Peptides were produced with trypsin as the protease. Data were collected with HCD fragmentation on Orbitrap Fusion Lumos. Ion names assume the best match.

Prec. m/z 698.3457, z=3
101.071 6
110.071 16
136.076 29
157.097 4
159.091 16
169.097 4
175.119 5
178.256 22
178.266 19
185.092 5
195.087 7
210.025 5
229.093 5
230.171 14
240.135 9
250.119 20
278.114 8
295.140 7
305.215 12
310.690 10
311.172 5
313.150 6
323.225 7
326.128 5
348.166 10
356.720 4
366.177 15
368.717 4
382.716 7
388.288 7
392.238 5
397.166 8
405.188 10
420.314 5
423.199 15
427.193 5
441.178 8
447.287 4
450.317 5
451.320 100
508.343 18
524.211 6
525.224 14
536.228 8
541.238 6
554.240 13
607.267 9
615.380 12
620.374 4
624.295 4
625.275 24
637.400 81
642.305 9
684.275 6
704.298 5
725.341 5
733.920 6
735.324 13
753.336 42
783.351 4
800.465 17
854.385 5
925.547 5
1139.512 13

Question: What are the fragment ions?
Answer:
- y1, 451.320
- y2, 637.400
- y3, 800.465
- b3, 366.177
- b4, 423.199
- b5, 554.240
- b6, 625.275
- b7, 753.336
- y2-NH3, 620.374
- y2-NH3²⁺, 310.690
- b3-H2O, 348.166
- b4-H2O, 405.188
- b5-H2O, 536.228
- b6-H2O, 607.267
- b7-H2O, 735.324
- a7, 725.341
- internal PS-CO, 157.097
- internal PS, 185.092
- internal HG, 195.087
- internal NN, 229.093
- internal NY-CO, 250.119
- internal NY, 278.114
- internal QPS-H2O, 295.140
- internal QPS, 313.150
- internal HGM, 326.128
- internal HGMA, 397.166
- internal PSQN, 427.193
- internal PSQNN, 541.238
- internal PSQNNY, 704.298
- immonium Q, 101.071
- immonium H, 110.071
- immonium Y, 136.076
- immonium W, 159.091
- cleaved tag, 305.215

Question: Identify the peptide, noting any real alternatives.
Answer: {"EVHGMAQPSQNNYWK(+304.21)": 0.99}

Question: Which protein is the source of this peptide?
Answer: Stromal cell-derived factor 2 (Sdf2, Q9DCT5), residues 175 to 189.

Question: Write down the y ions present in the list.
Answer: y1, y2 and y3.